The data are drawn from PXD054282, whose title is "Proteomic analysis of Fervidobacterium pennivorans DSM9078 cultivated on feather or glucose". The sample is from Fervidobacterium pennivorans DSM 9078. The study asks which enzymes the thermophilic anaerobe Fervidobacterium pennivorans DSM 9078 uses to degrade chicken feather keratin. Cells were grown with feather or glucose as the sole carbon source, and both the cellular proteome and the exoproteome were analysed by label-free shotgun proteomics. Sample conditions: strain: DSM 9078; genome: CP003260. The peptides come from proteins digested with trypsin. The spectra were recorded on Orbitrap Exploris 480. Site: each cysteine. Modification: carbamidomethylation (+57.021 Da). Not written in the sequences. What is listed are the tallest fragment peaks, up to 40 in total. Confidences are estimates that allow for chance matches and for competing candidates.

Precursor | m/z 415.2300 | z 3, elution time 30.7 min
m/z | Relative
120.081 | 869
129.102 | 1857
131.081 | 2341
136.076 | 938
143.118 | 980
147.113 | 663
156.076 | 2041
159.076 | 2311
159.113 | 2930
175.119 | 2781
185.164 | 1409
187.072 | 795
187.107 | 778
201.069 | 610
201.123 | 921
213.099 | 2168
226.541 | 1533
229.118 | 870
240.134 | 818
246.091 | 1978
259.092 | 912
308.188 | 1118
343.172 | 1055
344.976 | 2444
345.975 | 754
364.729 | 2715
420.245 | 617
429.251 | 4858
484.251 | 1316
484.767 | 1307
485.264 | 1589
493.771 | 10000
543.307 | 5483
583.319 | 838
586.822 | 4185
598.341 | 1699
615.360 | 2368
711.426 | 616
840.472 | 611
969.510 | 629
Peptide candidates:
1) ASVEEIGNIRR, probability 99%
Mods: none; Matched intensity: 67%; Backbone bonds with an ion: 7 of 10; Source protein: Methyl-accepting chemotaxis protein (Ferpe_1352, H9UD36); Protein's organism: Fervidobacterium pennivorans; Measured neutral mass: 1242.668 Da; Order not fixed by the main ion series: G7-R10
Labelled peaks: 175.119: y1; 308.188: y5^2; 364.729: y6^2; 429.251: y7^2; 493.771: y8^2; 543.307: y9^2; 586.822: y10^2; 159.076: b2; 598.341: y5-NH3; 711.426: y6-NH3; 840.472: y7-NH3; 420.245: y7-H2O^2; 969.510: y8-NH3; 484.767: y8-H2O^2; 240.134: b3-H2O; 131.081: a2; 159.113: int(SV-CO); 187.107: int(SV); 201.123: int(VE-CO); 229.118: int(VE); 259.092: int(EE); 485.264: y8-H2O^2+i